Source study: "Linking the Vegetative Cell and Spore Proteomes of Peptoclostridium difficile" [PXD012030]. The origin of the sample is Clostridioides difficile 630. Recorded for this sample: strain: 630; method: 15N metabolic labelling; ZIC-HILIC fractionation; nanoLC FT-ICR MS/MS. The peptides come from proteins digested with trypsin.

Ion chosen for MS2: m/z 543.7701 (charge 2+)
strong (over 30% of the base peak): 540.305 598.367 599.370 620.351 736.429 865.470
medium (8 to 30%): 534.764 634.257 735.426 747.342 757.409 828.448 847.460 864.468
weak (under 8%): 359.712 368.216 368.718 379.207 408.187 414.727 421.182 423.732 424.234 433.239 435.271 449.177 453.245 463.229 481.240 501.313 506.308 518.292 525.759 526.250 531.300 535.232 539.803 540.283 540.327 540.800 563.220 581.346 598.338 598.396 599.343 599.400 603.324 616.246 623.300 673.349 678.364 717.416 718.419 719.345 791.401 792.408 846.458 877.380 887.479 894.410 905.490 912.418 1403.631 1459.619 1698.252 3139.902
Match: EEAHNALFR, confident
Modified residues: none
Theoretical neutral mass: 1085.5254 Da
Error: +0.2 ppm
Share of listed intensity explained: 23%
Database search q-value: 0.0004
Taxon: Clostridioides difficile
Observed mass: 1085.526 Da
Fragment annotation: {"379.207": "y6++", "414.727": "y7++", "435.271": "y3", "449.177": "b4-H2O", "506.308": "y4", "534.764": "p-H2O++", "563.220": "b5-H2O", "603.324": "y5-NH3", "620.351": "y5", "634.257": "b6-H2O", "747.342": "b7-H2O", "757.409": "y6", "828.448": "y7", "894.410": "b8-H2O", "912.418": "b8"}